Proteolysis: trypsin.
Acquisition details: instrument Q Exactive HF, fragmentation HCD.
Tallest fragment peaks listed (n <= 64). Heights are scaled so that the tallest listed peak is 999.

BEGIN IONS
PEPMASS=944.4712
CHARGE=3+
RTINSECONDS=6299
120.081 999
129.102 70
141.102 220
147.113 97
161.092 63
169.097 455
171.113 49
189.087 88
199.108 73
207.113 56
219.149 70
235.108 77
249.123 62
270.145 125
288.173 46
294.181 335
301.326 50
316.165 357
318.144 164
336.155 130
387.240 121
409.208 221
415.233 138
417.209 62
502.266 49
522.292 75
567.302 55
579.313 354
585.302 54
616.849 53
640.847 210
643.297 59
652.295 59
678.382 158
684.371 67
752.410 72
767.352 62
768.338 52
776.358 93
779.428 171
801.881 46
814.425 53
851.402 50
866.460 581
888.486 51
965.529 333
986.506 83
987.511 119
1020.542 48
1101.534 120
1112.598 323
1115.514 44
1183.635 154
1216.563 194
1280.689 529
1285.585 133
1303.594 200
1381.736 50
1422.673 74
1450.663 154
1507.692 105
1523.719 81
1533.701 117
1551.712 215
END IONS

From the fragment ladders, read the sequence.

A precursor at m/z 944.4712 with charge 3+ means a neutral mass of 2830.392 Da.

y ladder from the C-terminus, baseline water + proton = 19.018:
y1 147.113: +128.095 = K
y2 294.181: +147.068 = F
y3 409.208: +115.027 = D
y4 522.292: +113.084 = L/I
y5 579.313: +57.021 = G
y6 678.382: +99.069 = V
y7 779.428: +101.046 = T
y8 866.460: +87.032 = S
y9 965.529: +99.069 = V
y10 1112.598: +147.069 = F
y11 1183.635: +71.037 = A
y12 1280.689: +97.054 = P
y13 1381.736: +101.047 = T
Last y ion to whole peptide (MH+): 1449.66 = unidentified residues

Stepping through the b ions from the N-terminus, beginning from a proton (1.007):
b2 189.087: +188.080 = a gap that could be G + M, or S + T
b3 336.155: +147.068 = F
b? 752.410: +416.255 = unidentified residues
b? 986.506: +234.096 = a gap that could be A + Y, or F + S, or H + P
b? 1101.534: +115.028 = D
b? 1216.563: +115.029 = D
b? 1303.594: +87.031 = S
b? 1450.663: +147.069 = F
b? 1551.712: +101.049 = T

These steps get as far as {188.080}F{416.255}{234.096}DDSFTPAFVSTVGLDFK, leaving the gaps open. Read L as L or I.

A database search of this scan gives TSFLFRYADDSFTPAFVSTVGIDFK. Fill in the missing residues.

TS weighs 188.080, for the gap of 188.080.
LFR weighs 416.254, for the gap of 416.255.
YA weighs 234.100, for the gap of 234.096.
Calculated mass 2830.385 Da; observed 2830.392 Da.

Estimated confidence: confident, 99%
Peak assignments: y1 +K (147.11), y2 +F (294.18), y3 +D (409.21), y4 +I (522.29), y5 +G (579.31), y6 +V (678.38), y7 +T (779.43), y8 +S (866.46), y9 +V (965.53), y10 +F (1112.60), y11 +A (1183.64), y12 +P (1280.69), y12++ (640.85), y13 +T (1381.74), b2 +TS (189.09), b3 +F (336.16), b6 +LFR (752.41), b8 +YA (986.51), b9 +D (1101.53), b10 +D (1216.56), b11 +S (1303.59), b11++ (652.30), b12 +F (1450.66), b13 +T (1551.71), b13++ (776.36), y1-H2O (129.10), b3-H2O (318.14), b11-H2O (1285.59), b11-H2O++ (643.30), b13-H2O (1533.70), b13-H2O++ (767.35), b15-H2O++ (851.40), a2 (161.09), a12 (1422.67), a13 (1523.72), internal PA-CO (141.10), internal PA (169.10), internal GI (171.11), internal TP (199.11), internal SF-CO (207.11), internal SF (235.11), internal FT (249.12), internal TPA (270.15), internal PAF (316.17), internal PAFV (415.23), internal PAFVS (502.27), immonium F (120.08)